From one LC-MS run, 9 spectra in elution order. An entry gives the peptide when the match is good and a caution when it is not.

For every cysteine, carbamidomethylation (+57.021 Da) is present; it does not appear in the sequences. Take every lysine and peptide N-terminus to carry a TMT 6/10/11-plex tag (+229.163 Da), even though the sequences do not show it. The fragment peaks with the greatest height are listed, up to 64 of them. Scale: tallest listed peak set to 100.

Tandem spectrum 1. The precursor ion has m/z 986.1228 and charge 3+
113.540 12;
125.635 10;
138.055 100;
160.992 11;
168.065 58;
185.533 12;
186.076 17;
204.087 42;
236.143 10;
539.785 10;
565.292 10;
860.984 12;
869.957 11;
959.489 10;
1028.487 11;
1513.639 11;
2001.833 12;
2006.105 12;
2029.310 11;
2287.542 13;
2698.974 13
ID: no peptide assigned

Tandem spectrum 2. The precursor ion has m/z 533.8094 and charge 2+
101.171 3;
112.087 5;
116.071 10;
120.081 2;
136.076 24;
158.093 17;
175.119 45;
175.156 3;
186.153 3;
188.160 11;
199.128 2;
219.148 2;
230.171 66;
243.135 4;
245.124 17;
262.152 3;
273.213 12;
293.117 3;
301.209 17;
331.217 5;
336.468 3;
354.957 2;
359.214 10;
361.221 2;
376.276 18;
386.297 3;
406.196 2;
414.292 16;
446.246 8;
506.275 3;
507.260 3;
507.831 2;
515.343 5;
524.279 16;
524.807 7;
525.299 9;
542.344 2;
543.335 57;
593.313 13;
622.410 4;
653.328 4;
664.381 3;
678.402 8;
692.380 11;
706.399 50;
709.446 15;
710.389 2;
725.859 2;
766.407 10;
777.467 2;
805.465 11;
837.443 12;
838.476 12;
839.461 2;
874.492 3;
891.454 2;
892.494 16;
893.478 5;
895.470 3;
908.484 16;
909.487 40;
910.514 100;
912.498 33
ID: EFLSVSR (0.35) / FISEVSR (0.10)
Ion assignments (first sequence):
101.171 3 [unassigned];
112.087 5 [imm. R-NH3];
116.071 10 [unassigned];
120.081 2 [imm. F];
136.076 24 [unassigned];
158.093 17 [y1-NH3];
175.119 45 [y1];
175.156 3 [unassigned];
186.153 3 [unassigned];
188.160 11 [unassigned];
199.128 2 [unassigned];
219.148 2 [unassigned];
230.171 66 [intact tag];
243.135 4 [unassigned];
245.124 17 [y2-NH3];
262.152 3 [y2];
273.213 12 [unassigned];
293.117 3 [unassigned];
301.209 17 [unassigned];
331.217 5 [a1];
336.468 3 [unassigned];
354.957 2 [unassigned];
359.214 10 [b1];
361.221 2 [y3];
376.276 18 [unassigned];
386.297 3 [unassigned];
406.196 2 [unassigned];
414.292 16 [unassigned];
446.246 8 [unassigned];
506.275 3 [unassigned];
507.260 3 [unassigned];
507.831 2 [unassigned];
515.343 5 [unassigned];
524.279 16 [unassigned];
524.807 7 [precursor-H2O++];
525.299 9 [precursor-NH3++];
542.344 2 [unassigned];
543.335 57 [unassigned];
593.313 13 [unassigned];
622.410 4 [unassigned];
653.328 4 [unassigned];
664.381 3 [unassigned];
678.402 8 [a4];
692.380 11 [unassigned];
706.399 50 [b4];
709.446 15 [unassigned];
710.389 2 [unassigned];
725.859 2 [unassigned];
766.407 10 [unassigned];
777.467 2 [unassigned];
805.465 11 [b5];
837.443 12 [unassigned];
838.476 12 [unassigned];
839.461 2 [unassigned];
874.492 3 [b6-H2O];
891.454 2 [unassigned];
892.494 16 [b6];
893.478 5 [unassigned];
895.470 3 [unassigned];
908.484 16 [unassigned];
909.487 40 [unassigned];
910.514 100 [unassigned];
912.498 33 [unassigned]

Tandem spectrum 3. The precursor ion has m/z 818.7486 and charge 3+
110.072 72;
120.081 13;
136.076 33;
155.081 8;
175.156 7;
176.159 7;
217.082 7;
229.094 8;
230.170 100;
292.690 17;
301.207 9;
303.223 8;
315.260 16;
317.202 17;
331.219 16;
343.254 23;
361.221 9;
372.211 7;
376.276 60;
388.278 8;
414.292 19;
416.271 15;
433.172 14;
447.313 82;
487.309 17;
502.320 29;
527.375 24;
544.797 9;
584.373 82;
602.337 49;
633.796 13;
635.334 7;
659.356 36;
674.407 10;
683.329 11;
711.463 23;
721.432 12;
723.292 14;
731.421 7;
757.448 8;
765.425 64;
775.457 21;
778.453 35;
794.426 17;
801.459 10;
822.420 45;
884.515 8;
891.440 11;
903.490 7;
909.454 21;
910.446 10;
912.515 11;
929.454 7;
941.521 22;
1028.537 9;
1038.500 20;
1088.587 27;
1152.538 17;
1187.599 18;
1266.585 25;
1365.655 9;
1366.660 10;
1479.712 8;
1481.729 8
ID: no confident match

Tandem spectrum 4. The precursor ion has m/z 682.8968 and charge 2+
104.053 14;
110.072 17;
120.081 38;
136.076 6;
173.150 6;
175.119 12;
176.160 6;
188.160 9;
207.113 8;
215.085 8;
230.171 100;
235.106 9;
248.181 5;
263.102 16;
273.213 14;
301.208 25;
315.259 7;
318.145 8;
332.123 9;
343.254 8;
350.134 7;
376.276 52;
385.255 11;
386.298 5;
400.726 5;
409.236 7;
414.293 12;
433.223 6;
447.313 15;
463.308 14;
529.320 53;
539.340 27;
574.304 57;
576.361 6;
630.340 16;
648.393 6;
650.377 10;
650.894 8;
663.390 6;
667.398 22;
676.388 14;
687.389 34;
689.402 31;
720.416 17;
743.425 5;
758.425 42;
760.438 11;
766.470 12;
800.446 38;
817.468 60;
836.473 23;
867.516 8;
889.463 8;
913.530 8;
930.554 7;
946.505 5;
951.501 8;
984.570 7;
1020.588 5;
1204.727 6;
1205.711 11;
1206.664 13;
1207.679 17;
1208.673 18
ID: unknown

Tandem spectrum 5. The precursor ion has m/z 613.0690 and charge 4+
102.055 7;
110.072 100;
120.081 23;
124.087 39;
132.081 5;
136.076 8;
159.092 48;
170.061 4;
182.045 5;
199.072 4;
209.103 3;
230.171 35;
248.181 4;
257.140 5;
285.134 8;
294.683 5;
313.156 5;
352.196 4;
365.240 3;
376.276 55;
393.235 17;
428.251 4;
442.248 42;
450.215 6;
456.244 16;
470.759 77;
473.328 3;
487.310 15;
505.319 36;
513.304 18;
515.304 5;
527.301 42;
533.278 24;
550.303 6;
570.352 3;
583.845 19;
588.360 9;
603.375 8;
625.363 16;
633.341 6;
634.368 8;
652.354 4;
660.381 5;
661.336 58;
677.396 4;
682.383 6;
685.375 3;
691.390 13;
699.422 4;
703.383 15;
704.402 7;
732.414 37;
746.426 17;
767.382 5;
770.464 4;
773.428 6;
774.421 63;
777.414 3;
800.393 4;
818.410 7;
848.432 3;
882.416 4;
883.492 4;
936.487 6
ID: unknown

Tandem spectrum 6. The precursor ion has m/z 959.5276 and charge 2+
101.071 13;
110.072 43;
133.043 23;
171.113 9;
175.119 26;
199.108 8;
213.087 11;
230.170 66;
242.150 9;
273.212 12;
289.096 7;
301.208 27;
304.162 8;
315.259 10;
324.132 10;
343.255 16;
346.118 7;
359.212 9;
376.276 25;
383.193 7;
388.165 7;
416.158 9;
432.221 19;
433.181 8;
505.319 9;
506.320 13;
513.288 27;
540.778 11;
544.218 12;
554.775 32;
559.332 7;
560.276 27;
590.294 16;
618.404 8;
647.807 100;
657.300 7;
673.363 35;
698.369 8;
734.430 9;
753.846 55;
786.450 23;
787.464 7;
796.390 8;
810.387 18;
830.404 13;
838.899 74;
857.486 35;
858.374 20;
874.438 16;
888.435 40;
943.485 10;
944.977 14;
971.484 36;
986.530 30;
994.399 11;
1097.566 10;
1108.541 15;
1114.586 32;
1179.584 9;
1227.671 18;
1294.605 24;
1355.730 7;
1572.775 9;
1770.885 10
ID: not identified

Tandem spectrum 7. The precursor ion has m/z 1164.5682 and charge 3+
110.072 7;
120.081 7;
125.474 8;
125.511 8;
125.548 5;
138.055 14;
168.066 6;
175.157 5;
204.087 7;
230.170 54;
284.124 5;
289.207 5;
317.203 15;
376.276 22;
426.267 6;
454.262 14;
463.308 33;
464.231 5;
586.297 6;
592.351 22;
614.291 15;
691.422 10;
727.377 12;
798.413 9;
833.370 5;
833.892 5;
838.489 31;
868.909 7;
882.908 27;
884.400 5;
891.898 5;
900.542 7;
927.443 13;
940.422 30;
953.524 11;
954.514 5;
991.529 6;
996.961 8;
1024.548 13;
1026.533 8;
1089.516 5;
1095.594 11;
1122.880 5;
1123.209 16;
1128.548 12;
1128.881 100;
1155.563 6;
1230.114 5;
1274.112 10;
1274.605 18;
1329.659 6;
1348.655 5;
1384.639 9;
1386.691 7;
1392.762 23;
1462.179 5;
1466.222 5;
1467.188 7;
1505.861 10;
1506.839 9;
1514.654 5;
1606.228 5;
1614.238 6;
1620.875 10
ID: unknown

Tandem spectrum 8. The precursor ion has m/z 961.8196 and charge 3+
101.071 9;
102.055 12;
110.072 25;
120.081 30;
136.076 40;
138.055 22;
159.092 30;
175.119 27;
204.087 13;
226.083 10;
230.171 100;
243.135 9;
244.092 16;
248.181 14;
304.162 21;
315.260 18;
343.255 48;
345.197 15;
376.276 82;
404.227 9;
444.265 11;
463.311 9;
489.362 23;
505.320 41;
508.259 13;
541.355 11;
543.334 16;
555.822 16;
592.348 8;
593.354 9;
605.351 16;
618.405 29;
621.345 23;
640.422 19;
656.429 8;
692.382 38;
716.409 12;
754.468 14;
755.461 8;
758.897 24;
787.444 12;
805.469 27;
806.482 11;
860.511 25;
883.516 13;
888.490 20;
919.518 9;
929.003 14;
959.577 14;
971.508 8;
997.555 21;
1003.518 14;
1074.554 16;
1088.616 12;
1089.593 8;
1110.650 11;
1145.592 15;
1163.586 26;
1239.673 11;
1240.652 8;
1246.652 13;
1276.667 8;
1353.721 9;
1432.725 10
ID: no peptide assigned

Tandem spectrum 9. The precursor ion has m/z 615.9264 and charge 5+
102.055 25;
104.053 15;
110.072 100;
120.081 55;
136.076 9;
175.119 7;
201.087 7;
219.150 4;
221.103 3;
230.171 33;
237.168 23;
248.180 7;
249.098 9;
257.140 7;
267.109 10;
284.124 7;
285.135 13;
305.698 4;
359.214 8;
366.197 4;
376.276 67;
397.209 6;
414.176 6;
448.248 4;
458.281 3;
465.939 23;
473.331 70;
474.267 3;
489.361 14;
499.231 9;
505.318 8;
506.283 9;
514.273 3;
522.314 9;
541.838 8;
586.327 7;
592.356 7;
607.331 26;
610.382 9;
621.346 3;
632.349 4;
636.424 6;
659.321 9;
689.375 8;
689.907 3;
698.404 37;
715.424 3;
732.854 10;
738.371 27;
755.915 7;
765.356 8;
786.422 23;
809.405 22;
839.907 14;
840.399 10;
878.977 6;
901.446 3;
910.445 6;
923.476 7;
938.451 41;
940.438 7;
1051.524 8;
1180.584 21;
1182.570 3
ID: unassigned

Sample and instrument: Taxon: Homo sapiens. Quantitative proteomics comparing synovial tissue from rheumatoid arthritis and osteoarthritis patients undergoing joint replacement. Patient samples were pooled into three groups per disease, TMT-labelled, combined into one multiplex and fractionated by high pH reversed phase; each run is one fraction of the mixed sample. Sample details: run type: fraction series; material: synovial tissue; mixed groups: rheumatoid arthritis pools and osteoarthritis pools; extract: high pH reversed-phase peptide fraction. Cleavage enzyme: trypsin. Recorded with HCD fragmentation (instrument: Q Exactive).